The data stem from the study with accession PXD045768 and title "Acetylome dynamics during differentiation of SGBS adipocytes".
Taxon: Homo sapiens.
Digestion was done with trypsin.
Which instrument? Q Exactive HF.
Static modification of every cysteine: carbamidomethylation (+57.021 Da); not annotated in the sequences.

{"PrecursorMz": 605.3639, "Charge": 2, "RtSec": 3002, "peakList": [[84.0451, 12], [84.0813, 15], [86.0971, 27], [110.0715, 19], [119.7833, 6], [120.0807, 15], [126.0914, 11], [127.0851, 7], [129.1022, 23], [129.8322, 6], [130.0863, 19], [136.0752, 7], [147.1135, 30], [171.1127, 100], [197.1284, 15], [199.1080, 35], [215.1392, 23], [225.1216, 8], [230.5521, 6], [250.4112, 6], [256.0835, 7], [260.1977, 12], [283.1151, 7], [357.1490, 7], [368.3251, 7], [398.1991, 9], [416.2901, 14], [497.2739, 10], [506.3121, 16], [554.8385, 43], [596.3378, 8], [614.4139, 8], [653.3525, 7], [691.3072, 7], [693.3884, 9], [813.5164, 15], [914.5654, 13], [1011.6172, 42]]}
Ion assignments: 84.0451: imm. Q-NH3, 84.0813: imm. K-NH3, 86.0971: imm. L/I, 129.1022: y1-H2O, 130.0863: y1-NH3, 147.1135: y1, 171.1127: a2, 199.1080: b2, 260.1977: y2, 416.2901: y4, 497.2739: internal PTAQV, 506.3121: y10^2, 554.8385: y11^2, 596.3378: internal PTAQVV, 614.4139: y6, 813.5164: y8, 914.5654: y9, 1011.6172: y10
ID: TPPTAQVVGVLK (confidence 99%)
Chemical formula: C55H96N14O16
Theoretical neutral mass: 1208.7129 Da
Error: +0.3 ppm
Matched intensity: 70%
Backbone bonds with an ion: 8 of 11
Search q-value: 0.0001
Protein's organism: Homo sapiens
Neutral mass: 1208.713 Da
Specificity: one end was not made by the enzyme
Stretches of unproven order: A5-Q6, G9-V10